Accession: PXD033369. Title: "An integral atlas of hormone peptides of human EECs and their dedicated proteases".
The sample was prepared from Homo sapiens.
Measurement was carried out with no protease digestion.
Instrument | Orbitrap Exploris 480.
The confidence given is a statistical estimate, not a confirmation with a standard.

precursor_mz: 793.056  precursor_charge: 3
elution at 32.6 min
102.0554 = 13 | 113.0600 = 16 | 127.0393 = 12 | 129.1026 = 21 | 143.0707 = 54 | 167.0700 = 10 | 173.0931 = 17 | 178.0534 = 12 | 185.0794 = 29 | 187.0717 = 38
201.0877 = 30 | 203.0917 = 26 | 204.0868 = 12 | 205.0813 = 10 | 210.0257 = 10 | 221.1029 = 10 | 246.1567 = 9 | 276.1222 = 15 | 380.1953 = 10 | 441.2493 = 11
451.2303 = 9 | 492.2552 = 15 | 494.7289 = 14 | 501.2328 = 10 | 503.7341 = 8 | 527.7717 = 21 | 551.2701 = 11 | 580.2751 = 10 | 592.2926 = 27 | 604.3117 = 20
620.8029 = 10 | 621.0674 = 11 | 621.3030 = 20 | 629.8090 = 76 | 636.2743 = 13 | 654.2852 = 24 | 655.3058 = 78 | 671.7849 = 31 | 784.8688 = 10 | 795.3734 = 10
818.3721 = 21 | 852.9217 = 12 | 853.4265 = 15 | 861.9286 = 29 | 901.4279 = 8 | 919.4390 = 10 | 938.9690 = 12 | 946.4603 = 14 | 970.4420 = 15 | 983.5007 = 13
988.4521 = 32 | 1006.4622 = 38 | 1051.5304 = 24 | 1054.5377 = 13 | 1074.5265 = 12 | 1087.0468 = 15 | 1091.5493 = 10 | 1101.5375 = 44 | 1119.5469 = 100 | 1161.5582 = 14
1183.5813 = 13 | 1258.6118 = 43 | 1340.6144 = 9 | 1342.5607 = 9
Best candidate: EATNTHPPASLPSQKYPGPQAEG 99%
Mods: none
Chemical formula: C103H157N29O36
Backbone bonds with an ion: 13 of 22
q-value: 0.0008
Identified fragments: a1 = 102.0554; a2 = 173.0931; y2-18 = 187.0717; b2 = 201.0877; y2 = 205.0813; y3 = 276.1222; int. PGPQ = 380.1953; int. PSQK = 441.2493; int. PGPQA = 451.2303; b10-18^2+ = 494.7289; y5 = 501.2328; b10^2+ = 503.7341; b11-18^2+ = 551.2701; int. PGPQAE = 580.2751; int. PSQKY = 604.3117; y12-18^2+ = 620.8029; y12-17^2+ = 621.3030; y12^2+ = 629.8090; b6-18 = 636.2743; b6 = 654.2852; y7 = 655.3058; y8 = 818.3721; b16-18^2+ = 852.9217; b16-18^2+ isotope = 853.4265; b16^2+ = 861.9286; b9-18 = 901.4279; b9 = 919.4390; b18^2+ = 938.9690; y9 = 946.4603; b10-18 = 988.4521; b10 = 1006.4622; b20^2+ = 1051.5304; y10 = 1074.5265; b21^2+ = 1087.0468; a11 = 1091.5493; b11-18 = 1101.5375; b11 = 1119.5469; y11 = 1161.5582; y12 = 1258.6118